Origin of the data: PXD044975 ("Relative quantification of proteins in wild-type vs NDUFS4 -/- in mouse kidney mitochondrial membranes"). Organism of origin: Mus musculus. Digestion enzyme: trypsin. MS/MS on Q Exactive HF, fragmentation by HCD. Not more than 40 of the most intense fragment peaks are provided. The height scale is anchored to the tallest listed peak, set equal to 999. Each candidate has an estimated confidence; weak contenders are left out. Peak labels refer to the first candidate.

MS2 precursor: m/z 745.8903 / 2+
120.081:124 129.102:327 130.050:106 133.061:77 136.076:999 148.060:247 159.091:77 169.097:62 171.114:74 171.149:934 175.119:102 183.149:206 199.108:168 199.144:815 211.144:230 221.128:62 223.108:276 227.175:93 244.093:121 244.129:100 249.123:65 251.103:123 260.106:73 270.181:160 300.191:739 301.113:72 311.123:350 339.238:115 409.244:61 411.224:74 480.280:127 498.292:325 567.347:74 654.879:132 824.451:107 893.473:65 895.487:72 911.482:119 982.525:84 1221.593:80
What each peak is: 130.050: y_1-H2O+; 136.076: imm. Y; 148.060: y_1+; 169.097: int AP; 171.114: int VA; 171.149: a_2+; 183.149: int PL-CO; 199.144: b_2+; 211.144: int PL; 223.108: int SY-CO; 244.093: int DQ; 251.103: int SY; 270.181: b_3+; 311.123: y_2+; 339.238: int PLK; 567.347: int PLKLD; 1221.593: y_10+
Plausible peptides:
  VVAPLKLDQESYE (tentative)
Measured neutral mass: 1489.766 Da